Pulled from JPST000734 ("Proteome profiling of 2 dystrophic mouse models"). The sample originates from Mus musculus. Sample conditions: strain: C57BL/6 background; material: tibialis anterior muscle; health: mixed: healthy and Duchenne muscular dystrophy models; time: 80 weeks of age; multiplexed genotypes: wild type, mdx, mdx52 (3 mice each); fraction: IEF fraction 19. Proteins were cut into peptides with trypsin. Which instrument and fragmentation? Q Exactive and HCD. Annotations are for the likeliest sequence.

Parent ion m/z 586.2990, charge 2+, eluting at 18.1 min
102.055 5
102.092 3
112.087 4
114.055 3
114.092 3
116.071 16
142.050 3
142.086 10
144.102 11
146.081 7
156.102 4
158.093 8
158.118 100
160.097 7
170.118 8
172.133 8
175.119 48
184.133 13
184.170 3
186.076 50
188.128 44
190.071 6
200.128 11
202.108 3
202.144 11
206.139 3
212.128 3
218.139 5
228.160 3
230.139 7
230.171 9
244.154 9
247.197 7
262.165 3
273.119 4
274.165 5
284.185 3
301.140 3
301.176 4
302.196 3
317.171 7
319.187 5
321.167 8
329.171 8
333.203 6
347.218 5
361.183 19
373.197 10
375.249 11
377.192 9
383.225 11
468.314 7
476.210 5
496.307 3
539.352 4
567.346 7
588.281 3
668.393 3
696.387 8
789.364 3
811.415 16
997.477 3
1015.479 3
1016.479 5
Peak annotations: 175.12 y1 +R | 361.18 y3 +AD | 476.21 y4 +D | 383.23 b1 +(+229.16)-H(+15.99) | 496.31 b2 +I | 567.35 b3 +A | 696.39 b4 +E | 811.42 b5 +D | 997.48 b7 +AD | 158.09 y1-NH3 | 273.12 y2-NH3 | 468.31 a2 | 539.35 a3 | 668.39 a4 | 102.06 E immonium | 112.09 R-NH3 immonium | 230.17 tag ion
First choice: (+229.16)-H(+15.99)IAEDADR
Conf.: strong
Runners-up: none
Modified residues: a TMT 6/10/11-plex tag on the N-terminus and oxidation on H1
Chemical formula: C45[13C]4H79N14[15N]O18
Monoisotopic mass: 1170.5832 Da
Explained intensity: 26%
Bond coverage: 6 of 7
Neutral mass: 1170.583 Da